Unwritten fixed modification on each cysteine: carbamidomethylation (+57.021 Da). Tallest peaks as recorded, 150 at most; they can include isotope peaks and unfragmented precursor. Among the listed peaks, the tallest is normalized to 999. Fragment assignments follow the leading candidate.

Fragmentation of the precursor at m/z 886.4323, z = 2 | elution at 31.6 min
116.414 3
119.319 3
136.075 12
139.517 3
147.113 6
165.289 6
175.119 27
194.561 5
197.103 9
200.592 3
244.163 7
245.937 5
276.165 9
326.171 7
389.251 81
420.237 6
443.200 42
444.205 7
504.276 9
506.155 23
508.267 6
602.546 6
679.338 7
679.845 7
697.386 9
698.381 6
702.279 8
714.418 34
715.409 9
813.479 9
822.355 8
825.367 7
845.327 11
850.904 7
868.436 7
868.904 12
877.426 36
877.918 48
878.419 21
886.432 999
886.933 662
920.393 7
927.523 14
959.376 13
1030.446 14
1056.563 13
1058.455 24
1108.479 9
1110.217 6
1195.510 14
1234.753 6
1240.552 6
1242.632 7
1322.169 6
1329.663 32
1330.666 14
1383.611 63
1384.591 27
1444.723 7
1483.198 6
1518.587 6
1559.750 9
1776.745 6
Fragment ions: 175.119 = y1, 197.103 = b2-NH3, 276.165 = y2, 326.171 = int(PLD), 389.251 = y3, 443.200 = b4, 444.205 = b4 iso1, 504.276 = y4, 697.386 = y6-NH3, 714.418 = y6, 813.479 = y7, 845.327 = b8, 877.426 = precursor-H2O++, 877.918 = precursor-NH3++, 878.419 = precursor-NH3++ iso1, 886.432 = precursor++, 886.933 = precursor++ iso1, 927.523 = y8, 959.376 = b9, 1030.446 = a10, 1056.563 = y9, 1058.455 = b10, 1242.632 = y11, 1329.663 = y12, 1330.666 = y12 iso1, 1383.611 = b13
Possible identities:
#1 GRNDSGEENVPLDLTR: 99%
Mods: none; Elemental formula: C71H118N24O29; Monoisotopic mass: 1770.8497 Da; Precursor error: +0.2 ppm

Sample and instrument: Peptide fragmentation: HCD. Sample: chemically synthesised peptides.